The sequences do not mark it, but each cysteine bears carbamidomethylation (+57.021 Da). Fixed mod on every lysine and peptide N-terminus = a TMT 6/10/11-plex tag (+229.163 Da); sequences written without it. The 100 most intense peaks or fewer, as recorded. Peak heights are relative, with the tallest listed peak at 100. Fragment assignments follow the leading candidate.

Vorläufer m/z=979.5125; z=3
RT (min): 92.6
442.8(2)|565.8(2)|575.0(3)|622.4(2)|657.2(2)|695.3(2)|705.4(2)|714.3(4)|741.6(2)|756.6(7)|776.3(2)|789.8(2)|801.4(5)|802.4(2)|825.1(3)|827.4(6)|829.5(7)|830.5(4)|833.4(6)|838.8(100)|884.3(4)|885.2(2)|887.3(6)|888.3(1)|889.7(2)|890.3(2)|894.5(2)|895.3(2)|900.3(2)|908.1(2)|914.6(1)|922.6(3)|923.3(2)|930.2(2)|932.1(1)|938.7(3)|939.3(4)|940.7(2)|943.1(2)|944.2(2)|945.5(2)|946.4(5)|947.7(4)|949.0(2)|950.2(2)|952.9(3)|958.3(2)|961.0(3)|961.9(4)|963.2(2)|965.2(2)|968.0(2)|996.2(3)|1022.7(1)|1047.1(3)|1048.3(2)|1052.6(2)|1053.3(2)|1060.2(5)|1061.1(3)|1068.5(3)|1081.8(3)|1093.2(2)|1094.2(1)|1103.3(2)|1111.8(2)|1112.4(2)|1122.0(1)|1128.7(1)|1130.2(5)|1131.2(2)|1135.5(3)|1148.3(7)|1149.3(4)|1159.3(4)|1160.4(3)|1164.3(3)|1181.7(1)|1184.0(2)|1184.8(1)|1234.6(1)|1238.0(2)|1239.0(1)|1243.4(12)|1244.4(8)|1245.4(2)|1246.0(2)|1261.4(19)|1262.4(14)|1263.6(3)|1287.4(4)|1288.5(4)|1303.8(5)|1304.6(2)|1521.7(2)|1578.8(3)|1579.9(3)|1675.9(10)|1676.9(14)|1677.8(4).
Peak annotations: y6 at 714.3, y7 +S at 801.4, y11 at 1287.4, y14 +PGH at 1578.8, y15 +P at 1675.9, y15²⁺ at 838.8, y24²⁺ at 1303.8, b6 at 827.4, b7 +G at 884.3, b10 +YTI at 1261.4, b18²⁺ at 1068.5, b10-H2O at 1243.4, y7 M+1 at 802.4, b7 M+1 at 885.2, b10-H2O M+1 at 1244.4, b10 M+1 at 1262.4, y11 M+1 at 1288.5, y14 M+1 at 1579.9
Top hit: TPQTVAGYTIPPGHQVCVSPTVNQR
Conf.: high, 99%
Other contenders: none found
Modifications: only the fixed ones
Calculated mass: 2935.5177 Da
Bonds covered: 8 of 24
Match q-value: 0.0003
Protein match: Lanosterol 14-alpha demethylase (CYP51A1, Q16850)
Position in protein: 392-416
Protein's organism: Homo sapiens
Precursor neutral mass: 2935.516 Da
Stretches of unproven order: P2-A6, Y8-I10, P12-H14, Q15-V18, P20-R25

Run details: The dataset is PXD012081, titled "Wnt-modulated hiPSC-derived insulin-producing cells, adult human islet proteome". Sample: Homo sapiens. The protease here was trypsin. The instrument in this experiment was Orbitrap Fusion; ions were fragmented by CID. Fragment tolerance: 0.5 m/z.